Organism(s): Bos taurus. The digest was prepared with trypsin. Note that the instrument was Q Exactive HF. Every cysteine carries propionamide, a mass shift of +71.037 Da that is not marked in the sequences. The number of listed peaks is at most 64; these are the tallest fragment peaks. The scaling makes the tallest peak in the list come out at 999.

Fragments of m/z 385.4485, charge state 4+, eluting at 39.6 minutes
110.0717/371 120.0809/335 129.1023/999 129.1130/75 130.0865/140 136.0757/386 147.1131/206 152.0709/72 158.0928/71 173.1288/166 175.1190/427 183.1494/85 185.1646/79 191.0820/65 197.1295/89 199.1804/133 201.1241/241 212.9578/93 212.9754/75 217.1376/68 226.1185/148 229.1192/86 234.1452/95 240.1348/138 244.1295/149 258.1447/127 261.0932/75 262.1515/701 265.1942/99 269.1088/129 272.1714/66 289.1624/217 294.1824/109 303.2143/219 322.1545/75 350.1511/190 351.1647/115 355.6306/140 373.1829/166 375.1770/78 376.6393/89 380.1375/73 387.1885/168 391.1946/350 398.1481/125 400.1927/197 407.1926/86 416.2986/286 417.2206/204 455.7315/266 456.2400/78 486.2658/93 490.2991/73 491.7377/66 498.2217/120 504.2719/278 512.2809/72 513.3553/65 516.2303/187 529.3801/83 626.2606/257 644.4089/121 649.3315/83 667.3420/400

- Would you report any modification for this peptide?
  Nope.

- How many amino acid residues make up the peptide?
  12 residues long.

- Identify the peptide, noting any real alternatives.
  KEEELDKYLESR
Match confidence: 99%

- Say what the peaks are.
  129.1130 = imm(R); 136.0757 = imm(Y); 158.0928 = y1-NH3; 175.1190 = y1; 240.1348 = b2-H2O; 244.1295 = y4-NH3++; 258.1447 = b2; 262.1515 = y2; 373.1829 = y3-H2O; 387.1885 = b3; 391.1946 = y3; 407.1926 = int(DKY); 455.7315 = y7++; 486.2658 = y4-H2O; 498.2217 = b4-H2O; 512.2809 = y8++; 516.2303 = b4; 649.3315 = y5-H2O; 667.3420 = y5

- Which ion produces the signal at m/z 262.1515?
  m/z 262.1515 is due to y2, that is, the last 2 residues (SR), charge 1+.

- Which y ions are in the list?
  y1, y2, y3, y5, y7 and y8.